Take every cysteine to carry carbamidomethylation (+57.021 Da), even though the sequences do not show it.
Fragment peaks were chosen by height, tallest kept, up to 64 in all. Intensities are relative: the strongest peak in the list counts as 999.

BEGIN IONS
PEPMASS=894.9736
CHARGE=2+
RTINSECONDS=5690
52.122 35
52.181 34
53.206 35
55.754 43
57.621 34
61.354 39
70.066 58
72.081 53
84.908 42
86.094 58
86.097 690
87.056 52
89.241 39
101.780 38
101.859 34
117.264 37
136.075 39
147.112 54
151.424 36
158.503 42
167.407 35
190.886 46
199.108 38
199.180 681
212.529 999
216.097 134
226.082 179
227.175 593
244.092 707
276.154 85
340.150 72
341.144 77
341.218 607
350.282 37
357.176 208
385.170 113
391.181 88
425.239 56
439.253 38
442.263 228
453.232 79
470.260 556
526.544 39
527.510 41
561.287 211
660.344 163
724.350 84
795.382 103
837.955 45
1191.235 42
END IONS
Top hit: IINEPTAAAIAYGLDEK
Match confidence: almost certain, 99%
Modified residues: none
Molecular formula: C80H129N19O27
Precursor mass error: +1.2 ppm
Explained intensity: 73%
Backbone bonds with an ion: 9 of 16
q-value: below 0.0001
Measured neutral mass: 1787.933 Da
Order not fixed by the main ion series: P5-I10, G13-L14
Peak assignments:
mz,ion
70.066,imm P
86.097,imm L/I
87.056,imm N
136.075,imm Y
147.112,y1
199.108,internal-PT
199.180,a2
216.097,internal-NE-CO
226.082,internal-NE-H2O
227.175,b2
244.092,internal-NE
276.154,y2
341.144,internal-NEP
341.218,b3
357.176,internal-INE
391.181,y3
442.263,a4
453.232,b4-NH3
470.260,b4
561.287,y5
660.344,y13++
724.350,y6
795.382,y7

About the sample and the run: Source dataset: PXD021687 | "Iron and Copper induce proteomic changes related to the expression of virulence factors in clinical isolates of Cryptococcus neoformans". Sample organism: Cryptococcus neoformans VNI. Digestion enzyme: trypsin. Spectra from Q Exactive HF.